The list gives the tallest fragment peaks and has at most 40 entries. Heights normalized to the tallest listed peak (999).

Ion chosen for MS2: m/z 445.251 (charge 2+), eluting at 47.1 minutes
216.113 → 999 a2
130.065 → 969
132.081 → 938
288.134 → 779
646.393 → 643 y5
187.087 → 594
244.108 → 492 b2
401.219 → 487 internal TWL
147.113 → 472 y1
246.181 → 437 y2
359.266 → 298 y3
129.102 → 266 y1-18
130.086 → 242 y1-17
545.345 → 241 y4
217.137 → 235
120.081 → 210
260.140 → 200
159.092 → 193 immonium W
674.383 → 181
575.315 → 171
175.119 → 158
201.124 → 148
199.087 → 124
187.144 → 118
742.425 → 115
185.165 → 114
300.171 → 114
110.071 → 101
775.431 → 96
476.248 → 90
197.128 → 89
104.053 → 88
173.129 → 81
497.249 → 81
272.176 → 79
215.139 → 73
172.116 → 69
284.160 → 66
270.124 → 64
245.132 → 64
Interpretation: GWTWLVK [0.99]
Formula: C45H64N10O9
Calculated monoisotopic mass: 888.4858 Da
Share of listed intensity explained: 43%
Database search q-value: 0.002
Stretches of unproven order: G1-W2

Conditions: Peptides were produced with trypsin as the protease. The peptide ions were fragmented by HCD.